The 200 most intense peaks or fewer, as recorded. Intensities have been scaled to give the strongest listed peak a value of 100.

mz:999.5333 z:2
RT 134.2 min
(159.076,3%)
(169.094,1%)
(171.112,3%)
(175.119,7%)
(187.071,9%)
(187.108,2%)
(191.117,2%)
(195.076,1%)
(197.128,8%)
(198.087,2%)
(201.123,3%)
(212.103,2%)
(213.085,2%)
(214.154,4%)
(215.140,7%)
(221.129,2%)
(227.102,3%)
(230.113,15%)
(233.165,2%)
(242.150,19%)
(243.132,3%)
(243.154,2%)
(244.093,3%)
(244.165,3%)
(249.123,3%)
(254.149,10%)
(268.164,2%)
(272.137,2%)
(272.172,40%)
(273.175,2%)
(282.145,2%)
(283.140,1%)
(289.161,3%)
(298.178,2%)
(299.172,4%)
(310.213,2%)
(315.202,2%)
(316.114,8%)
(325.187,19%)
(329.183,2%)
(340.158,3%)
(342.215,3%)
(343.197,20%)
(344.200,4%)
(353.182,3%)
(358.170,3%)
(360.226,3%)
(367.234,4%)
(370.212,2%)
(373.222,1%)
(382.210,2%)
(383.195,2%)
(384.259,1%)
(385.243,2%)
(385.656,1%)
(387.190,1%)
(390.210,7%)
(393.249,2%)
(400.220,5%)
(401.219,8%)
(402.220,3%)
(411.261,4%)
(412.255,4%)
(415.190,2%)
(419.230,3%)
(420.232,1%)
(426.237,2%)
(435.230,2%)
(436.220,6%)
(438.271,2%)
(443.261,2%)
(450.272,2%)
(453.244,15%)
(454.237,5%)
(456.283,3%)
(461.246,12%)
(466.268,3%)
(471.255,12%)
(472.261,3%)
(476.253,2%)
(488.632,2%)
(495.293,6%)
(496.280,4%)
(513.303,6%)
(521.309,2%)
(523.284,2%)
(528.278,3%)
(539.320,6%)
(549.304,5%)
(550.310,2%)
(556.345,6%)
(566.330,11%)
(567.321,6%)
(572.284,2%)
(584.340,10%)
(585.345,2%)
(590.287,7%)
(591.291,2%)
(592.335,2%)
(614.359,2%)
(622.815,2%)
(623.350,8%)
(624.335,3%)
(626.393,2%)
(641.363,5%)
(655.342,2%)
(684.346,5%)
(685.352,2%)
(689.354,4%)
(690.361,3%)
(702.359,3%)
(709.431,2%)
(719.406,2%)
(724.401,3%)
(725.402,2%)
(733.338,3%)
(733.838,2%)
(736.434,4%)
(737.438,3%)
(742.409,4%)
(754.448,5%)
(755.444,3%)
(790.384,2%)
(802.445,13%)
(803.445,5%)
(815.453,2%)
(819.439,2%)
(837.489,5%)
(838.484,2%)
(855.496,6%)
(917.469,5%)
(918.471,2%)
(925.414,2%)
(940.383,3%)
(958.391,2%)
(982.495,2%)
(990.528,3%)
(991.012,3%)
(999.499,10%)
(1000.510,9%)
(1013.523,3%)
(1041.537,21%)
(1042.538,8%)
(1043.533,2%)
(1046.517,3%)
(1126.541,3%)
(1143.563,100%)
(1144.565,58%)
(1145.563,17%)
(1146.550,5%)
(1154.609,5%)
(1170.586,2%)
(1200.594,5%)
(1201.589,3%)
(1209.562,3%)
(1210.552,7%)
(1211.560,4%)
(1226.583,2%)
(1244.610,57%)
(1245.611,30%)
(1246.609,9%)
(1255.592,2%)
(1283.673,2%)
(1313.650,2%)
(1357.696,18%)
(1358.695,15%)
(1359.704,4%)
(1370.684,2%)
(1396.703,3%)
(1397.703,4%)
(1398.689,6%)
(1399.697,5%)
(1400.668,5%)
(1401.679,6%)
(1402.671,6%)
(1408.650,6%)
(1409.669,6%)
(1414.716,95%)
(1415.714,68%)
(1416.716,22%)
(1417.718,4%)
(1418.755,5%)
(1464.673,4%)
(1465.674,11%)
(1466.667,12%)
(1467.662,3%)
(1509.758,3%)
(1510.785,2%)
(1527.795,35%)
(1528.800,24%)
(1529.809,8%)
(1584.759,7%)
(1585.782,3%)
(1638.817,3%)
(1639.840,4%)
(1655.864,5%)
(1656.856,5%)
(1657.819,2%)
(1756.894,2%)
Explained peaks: 175.12 = y1+, 289.16 = y2+, 390.21 = y3+, 461.25 = y4+, 590.29 = y5+, 689.35 = y6+, 802.45 = y7+, 917.47 = y8+, 1046.52 = y9+, 1143.56 = y10+, 572.28 = y10++, 1244.61 = y11+, 622.82 = y11++, 1357.70 = y12+, 1414.72 = y13+, 1527.80 = y14+, 1655.86 = y15+, 1756.89 = y16+, 242.15 = b3+, 343.20 = b4+, 471.26 = b5+, 584.34 = b6+, 641.36 = b7+, 754.45 = b8+, 855.50 = b9+, 272.14 = y2-NH3+, 1126.54 = y10-NH3+, 1396.70 = y13-H2O+, 1397.70 = y13-NH3+, 1510.79 = y14-NH3+, 1638.82 = y15-NH3+, 325.19 = b4-H2O+, 453.24 = b5-H2O+, 566.33 = b6-H2O+, 567.32 = b6-NH3+, 623.35 = b7-H2O+, 624.34 = b7-NH3+, 736.43 = b8-H2O+, 837.49 = b9-H2O+, 214.15 = a3+, 315.20 = a4+, 443.26 = a5+, 556.35 = a6+, 990.53 = precursor-H2O++, 991.01 = precursor-NH3++, 171.11 = internal IG, 197.13 = internal LT-H2O, 212.10 = internal TQ-H2O, 215.14 = internal LT, 227.10 = internal PE, 230.11 = internal TQ, 299.17 = internal QIG, 385.24 = internal IGLT, 400.22 = internal TQIG, 412.26 = internal QIGL, 456.28 = internal LTQI, 243.15 = b3+ isotope, 344.20 = b4+ isotope, 472.26 = b5+ isotope, 585.35 = b6+ isotope, 591.29 = y5+ isotope, 690.36 = y6+ isotope, 737.44 = b8-H2O+ isotope, 755.44 = b8+ isotope, 803.45 = y7+ isotope, 918.47 = y8+ isotope, 1144.57 = y10+ isotope, 1145.56 = y10+ 2nd isotope, 1245.61 = y11+ isotope, 1246.61 = y11+ 2nd isotope, 1358.70 = y12+ isotope, 1359.70 = y12+ 2nd isotope, 1415.71 = y13+ isotope, 1416.72 = y13+ 2nd isotope, 1417.72 = y13+ 3rd isotope, 1528.80 = y14+ isotope, 1529.81 = y14+ 2nd isotope, 1656.86 = y15+ isotope
Candidates:
1. GALTQIGLTPEDLVEATNR	0.99
Mass error: +4.6 ppm
Bonds covered: 16 of 18
Order not shown by the fragments: G1-L3

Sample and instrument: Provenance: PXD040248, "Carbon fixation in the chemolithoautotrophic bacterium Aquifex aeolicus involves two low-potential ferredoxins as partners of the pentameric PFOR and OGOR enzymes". Sample from Aquifex aeolicus. Recorded for this sample: strain: VF5; material: cells; medium: SME mineral medium with thiosulfate under H2/CO2; time: late exponential phase; extract: total protein extract (5% SDS), S-Trap digestion. For digestion, trypsin was used. Setup: Q Exactive, HCD.